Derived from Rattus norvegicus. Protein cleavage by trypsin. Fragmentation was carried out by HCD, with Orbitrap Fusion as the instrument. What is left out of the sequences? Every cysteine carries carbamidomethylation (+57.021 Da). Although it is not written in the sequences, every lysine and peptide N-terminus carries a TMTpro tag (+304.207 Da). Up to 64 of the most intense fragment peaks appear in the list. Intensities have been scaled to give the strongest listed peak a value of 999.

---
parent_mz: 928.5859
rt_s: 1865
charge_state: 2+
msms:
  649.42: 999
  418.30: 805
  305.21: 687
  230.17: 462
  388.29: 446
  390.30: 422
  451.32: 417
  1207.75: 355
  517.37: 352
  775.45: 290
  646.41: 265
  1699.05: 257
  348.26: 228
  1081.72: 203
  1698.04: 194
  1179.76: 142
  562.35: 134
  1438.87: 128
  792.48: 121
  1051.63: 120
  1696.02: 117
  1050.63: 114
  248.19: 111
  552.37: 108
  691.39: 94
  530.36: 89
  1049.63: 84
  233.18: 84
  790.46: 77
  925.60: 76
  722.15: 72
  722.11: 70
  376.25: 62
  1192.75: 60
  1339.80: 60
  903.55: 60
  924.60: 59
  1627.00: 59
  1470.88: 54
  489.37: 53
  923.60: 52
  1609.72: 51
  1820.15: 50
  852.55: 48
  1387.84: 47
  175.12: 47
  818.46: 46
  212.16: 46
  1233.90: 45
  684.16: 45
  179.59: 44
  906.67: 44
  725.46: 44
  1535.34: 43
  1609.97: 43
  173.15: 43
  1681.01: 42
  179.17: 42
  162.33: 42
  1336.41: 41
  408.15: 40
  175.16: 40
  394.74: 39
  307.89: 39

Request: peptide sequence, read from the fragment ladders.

The precursor ion at m/z 928.5859 carries charge 2+, so its neutral mass is 1855.157 Da.

For the y series, read from the C-terminus and start from water plus a proton (19.018):
y1 451.32: +432.30 = K(+304.21)
y2 552.37: +101.05 = T
y3 649.42: +97.05 = P
y4 1081.72: +432.30 = K(+304.21)
y6 1339.80: +258.08 = possibly E + E
y7 1438.87: +99.07 = V
From the last y ion up to MH+: 417.29 = L/I with the terminal +304.21

Reading from the N-terminal end, the b series starts at a proton (1.007):
b1 418.30: +417.29 = L/I with the terminal +304.21
b2 517.37: +99.07 = V
b3 646.41: +129.04 = E
b4 775.45: +129.04 = E
b5 1207.75: +432.30 = K(+304.21)
From the last b ion to the whole peptide (MH+ - H2O): 630.40 = unidentified residues

It matches LVEEKPTK, which is 1855.160 Da by calculation. The ladders do not distinguish L from I.

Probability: 99%
Peak assignments: y3 = 649.42, b1 = 418.30, tag ion = 305.21, a1 = 390.30, y1 = 451.32, b5 = 1207.75, b2 = 517.37, b4 = 775.45, b3 = 646.41, y4 = 1081.72, a5 = 1179.76, EK internal = 562.35, y7 = 1438.87, y2 = 552.37, EEK internal = 691.39, KP internal = 530.36, VEEK internal = 790.46, y5-H2O = 1192.75, y6 = 1339.80, a2 = 489.37, b7-H2O = 1387.84